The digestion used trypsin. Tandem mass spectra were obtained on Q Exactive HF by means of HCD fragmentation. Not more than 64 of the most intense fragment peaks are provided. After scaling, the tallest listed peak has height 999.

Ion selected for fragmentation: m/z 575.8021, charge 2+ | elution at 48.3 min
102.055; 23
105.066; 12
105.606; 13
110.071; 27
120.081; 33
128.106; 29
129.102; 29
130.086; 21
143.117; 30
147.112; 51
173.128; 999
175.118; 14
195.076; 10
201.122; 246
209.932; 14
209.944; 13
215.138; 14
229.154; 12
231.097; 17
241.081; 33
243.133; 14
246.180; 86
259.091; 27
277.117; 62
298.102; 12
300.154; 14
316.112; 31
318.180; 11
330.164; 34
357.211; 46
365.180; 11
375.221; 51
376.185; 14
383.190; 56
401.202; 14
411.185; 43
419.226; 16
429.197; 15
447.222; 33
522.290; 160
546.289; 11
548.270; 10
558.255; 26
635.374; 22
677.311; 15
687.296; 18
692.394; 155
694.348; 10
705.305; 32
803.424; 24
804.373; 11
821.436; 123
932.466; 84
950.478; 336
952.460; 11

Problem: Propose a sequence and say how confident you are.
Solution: SIEEGIFEVK (0.99)

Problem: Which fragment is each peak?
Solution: 173.128 is a2 | 950.478 is y8 | 201.122 is b2 | 522.290 is y4 | 692.394 is y6 | 821.436 is y7 | 246.180 is y2 | 932.466 is y8-H2O | 277.117 is int FE | 147.112 is y1 | 375.221 is y3 | 357.211 is y3-H2O | 330.164 is b3 | 120.081 is immonium F | 447.222 is int EGIF | 241.081 is int EE-H2O | 316.112 is int EEG | 129.102 is y1-H2O | 259.091 is int EE | 803.424 is y7-H2O | 102.055 is immonium E | 635.374 is y5 | 130.086 is y1-NH3 | 231.097 is int EE-CO | 429.197 is int IEEG | 243.133 is int IE | 300.154 is int EGI | 376.185 is int FEV | 215.138 is int IE-CO | 298.102 is int EEG-H2O | 229.154 is y2-NH3 | 318.180 is int GIF

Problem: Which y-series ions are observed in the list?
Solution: y1, y2, y3, y4, y5, y6, y7 and y8.

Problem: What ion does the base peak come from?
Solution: m/z 173.128, ion a2, the first 2 residues (SI), charge 1+, minus CO.